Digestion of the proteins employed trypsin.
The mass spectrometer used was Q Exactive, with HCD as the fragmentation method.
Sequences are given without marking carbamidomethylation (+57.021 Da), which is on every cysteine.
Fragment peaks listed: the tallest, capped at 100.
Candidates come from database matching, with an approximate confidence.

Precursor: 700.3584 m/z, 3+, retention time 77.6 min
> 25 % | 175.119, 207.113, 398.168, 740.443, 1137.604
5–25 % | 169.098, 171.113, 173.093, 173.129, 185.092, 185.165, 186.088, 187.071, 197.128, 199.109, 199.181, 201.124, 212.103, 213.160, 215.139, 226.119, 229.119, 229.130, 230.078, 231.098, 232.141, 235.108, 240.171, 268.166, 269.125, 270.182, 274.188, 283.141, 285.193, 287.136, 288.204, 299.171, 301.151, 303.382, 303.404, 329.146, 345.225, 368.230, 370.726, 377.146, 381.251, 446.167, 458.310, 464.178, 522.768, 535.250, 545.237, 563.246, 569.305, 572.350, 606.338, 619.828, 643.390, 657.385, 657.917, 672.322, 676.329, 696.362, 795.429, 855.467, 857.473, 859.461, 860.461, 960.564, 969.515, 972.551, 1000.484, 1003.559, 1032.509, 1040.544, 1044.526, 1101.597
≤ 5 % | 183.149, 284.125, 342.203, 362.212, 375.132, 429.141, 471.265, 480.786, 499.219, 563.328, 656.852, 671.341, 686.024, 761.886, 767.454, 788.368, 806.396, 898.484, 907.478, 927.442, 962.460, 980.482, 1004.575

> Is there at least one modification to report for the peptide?
No modifications to list.

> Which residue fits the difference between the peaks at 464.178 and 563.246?
A difference of 99.068 is observed; it matches valine (V), residue mass 99.068.

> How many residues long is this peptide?
Length: 21 residues.

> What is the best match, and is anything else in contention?
SFGGDVIGQTPANDPANLIGR
Certainty: confident, 99%
Runners-up: none in contention

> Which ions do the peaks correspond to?
* 169.098 = internal PA
* 171.113 = internal IG
* 175.119 = y1
* 185.165 = internal VI-CO
* 186.088 = internal GQ
* 199.109 = internal TP
* 207.113 = a2
* 213.160 = internal VI
* 230.078 = internal ND
* 232.141 = y2
* 235.108 = b2
* 269.125 = internal GQT-H2O
* 270.182 = internal VIG
* 283.141 = internal PAN
* 284.125 = internal DPA
* 287.136 = internal GQT
* 299.171 = internal IGQ
* 329.146 = internal GGDV
* 345.225 = y3
* 362.212 = y7-NH3²⁺
* 370.726 = y7²⁺
* 377.146 = internal FGGD
* 398.168 = internal PAND
* 446.167 = b5-H2O
* 458.310 = y4
* 464.178 = b5
* 535.250 = a6
* 545.237 = b6-H2O
* 563.246 = b6
* 569.305 = y11²⁺
* 572.350 = y5
* 619.828 = y12²⁺
* 643.390 = y6
* 671.341 = y20³⁺
* 676.329 = b7
* 740.443 = y7
* 855.467 = y8
* 962.460 = b10
* 969.515 = y9
* 1040.544 = y10
* 1137.604 = y11